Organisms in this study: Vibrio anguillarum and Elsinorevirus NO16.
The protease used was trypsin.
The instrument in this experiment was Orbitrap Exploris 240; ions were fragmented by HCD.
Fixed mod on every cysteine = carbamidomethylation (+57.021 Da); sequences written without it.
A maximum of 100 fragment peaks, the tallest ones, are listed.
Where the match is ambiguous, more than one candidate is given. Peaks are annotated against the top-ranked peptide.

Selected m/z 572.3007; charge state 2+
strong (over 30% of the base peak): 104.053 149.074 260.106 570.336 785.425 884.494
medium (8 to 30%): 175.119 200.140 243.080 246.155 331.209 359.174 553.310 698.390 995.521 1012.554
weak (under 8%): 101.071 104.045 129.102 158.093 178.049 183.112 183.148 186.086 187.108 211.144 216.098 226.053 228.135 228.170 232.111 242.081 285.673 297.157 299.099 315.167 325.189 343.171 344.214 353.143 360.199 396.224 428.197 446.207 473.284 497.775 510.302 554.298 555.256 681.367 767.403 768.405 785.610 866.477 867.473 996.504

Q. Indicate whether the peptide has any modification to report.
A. No reportable modification.

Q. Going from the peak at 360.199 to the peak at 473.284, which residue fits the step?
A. Gap of 113.085 observed, consistent with residue mass 113.084 for leucine or isoleucine (L/I).

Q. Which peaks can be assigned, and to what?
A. [(175.119, "y1"), (246.155, "y2"), (360.199, "y3"), (473.284, "y4"), (570.336, "y5"), (285.673, "y5++"), (698.390, "y6"), (785.425, "y7"), (884.494, "y8"), (1012.554, "y9"), (260.106, "b2"), (359.174, "b3"), (446.207, "b4"), (158.093, "y1-NH3"), (343.171, "y3-NH3"), (553.310, "y5-NH3"), (681.367, "y6-NH3"), (768.405, "y7-NH3"), (866.477, "y8-H2O"), (867.473, "y8-NH3"), (995.521, "y9-NH3"), (497.775, "y9-H2O++"), (243.080, "b2-NH3"), (428.197, "b4-H2O"), (232.111, "a2"), (183.148, "int(PL-CO)"), (186.086, "int(NA)"), (187.108, "int(VS)"), (200.140, "int(QV-CO)"), (211.144, "int(PL)"), (216.098, "int(SQ)"), (228.135, "int(QV)"), (297.157, "int(QVS-H2O)"), (315.167, "int(QVS)"), (325.189, "int(PLN)"), (396.224, "int(PLNA)"), (101.071, "Q immonium"), (104.053, "M immonium")]

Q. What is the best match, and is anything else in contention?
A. MQVSQPLNAR
Confidence: confident
Other contenders: none in contention

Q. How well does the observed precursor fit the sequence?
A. The theoretical m/z is 572.3006, which gives an error of +0.2 ppm.

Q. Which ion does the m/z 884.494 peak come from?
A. m/z 884.494 is labelled y8, which refers to the last 8 residues (VSQPLNAR), charge 1+.

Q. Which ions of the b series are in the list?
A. b2, b3 and b4.